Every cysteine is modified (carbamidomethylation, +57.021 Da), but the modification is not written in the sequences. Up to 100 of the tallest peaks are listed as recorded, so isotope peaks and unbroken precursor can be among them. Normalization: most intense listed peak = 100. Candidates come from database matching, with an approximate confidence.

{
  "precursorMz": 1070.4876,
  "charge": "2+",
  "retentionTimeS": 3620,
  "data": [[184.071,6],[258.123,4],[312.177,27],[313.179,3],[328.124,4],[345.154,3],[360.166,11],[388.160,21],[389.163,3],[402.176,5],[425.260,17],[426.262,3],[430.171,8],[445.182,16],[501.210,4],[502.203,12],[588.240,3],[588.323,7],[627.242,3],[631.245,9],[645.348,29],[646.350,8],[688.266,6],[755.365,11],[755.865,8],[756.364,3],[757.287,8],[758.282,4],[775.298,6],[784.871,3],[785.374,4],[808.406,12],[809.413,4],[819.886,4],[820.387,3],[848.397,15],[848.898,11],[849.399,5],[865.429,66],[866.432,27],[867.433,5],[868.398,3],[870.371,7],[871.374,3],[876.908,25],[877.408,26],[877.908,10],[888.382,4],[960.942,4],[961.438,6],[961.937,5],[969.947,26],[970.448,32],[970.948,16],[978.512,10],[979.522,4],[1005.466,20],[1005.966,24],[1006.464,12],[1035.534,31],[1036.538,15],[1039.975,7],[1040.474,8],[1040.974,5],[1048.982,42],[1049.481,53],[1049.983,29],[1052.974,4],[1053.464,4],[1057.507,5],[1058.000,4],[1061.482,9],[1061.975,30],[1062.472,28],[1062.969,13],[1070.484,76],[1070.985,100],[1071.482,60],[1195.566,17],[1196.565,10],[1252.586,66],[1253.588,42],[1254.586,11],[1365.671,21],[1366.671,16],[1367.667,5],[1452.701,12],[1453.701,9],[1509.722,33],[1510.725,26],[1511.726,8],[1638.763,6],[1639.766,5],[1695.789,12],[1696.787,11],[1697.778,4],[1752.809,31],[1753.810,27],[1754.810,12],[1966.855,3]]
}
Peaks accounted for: 184.07 = b2-H2O, 258.12 = int AW, 312.18 = y2, 313.18 = y2 13C, 360.17 = a3, 388.16 = b3, 389.16 = b3 13C, 425.26 = y3, 426.26 = y3 13C, 430.17 = int WGGE, 445.18 = b4, 502.20 = b5, 588.32 = y4, 631.25 = b6, 645.35 = y5, 646.35 = y5 13C, 688.27 = b7, 755.37 = y14 2+, 755.87 = y14 2+ 13C, 756.36 = y14 2+ 13C2, 757.29 = b8-H2O, 775.30 = b8, 808.41 = y6, 809.41 = y6 13C, 819.89 = y15 2+, 820.39 = y15 2+ 13C, 848.40 = y16 2+, 848.90 = y16 2+ 13C, 849.40 = y16 2+ 13C2, 865.43 = y7, 866.43 = y7 13C, 867.43 = y7 13C2, 870.37 = b9-H2O, 871.37 = b9-H2O 13C, 876.91 = y17 2+, 877.41 = y17 2+ 13C, 877.91 = y17 2+ 13C2, 888.38 = b9, 960.94 = y18-H2O 2+, 961.44 = y18-NH3 2+, 961.94 = y18-NH3 2+ 13C, 969.95 = y18 2+, 970.45 = y18 2+ 13C, 970.95 = y18 2+ 13C2, 978.51 = y8, 979.52 = y8 13C, 1005.47 = y19 2+, 1005.97 = y19 2+ 13C, 1006.46 = y19 2+ 13C2, 1035.53 = y9, 1036.54 = y9 13C, 1061.48 = precursor-H2O 2+, 1061.98 = precursor-NH3 2+, 1062.47 = precursor-NH3 2+ 13C, 1062.97 = precursor-NH3 2+ 13C2, 1070.48 = precursor 2+, 1070.99 = precursor 2+ 13C, 1071.48 = precursor 2+ 13C2, 1195.57 = y10, 1196.57 = y10 13C, 1252.59 = y11, 1253.59 = y11 13C, 1254.59 = y11 13C2, 1365.67 = y12, 1366.67 = y12 13C, 1367.67 = y12 13C2, 1452.70 = y13, 1453.70 = y13 13C, 1509.72 = y14, 1510.73 = y14 13C, 1511.73 = y14 13C2, 1638.76 = y15, 1639.77 = y15 13C, 1695.79 = y16, 1696.79 = y16 13C, 1697.78 = y16 13C2, 1752.81 = y17, 1753.81 = y17 13C, 1754.81 = y17 13C2
Candidate: [+43.0058]-SAWGGEGSLGCGIGYGYLHR (99%)
Mods: carbamylation on the N-terminus | Molecular formula: C93H134N28O29S | Calculated monoisotopic mass: 2138.9592 Da | Intensity explained: 87% | Bond coverage: 18 of 19 | Organism: Homo sapiens | Residues whose order the peaks leave open: H19-R20

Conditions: organism=Homo sapiens. Sample details: strain: BT-474; material: cultured breast cancer cells; extract: full proteome, hydrophilic strong anion exchange fractionation; fraction: 19. Fragmentation was done with HCD.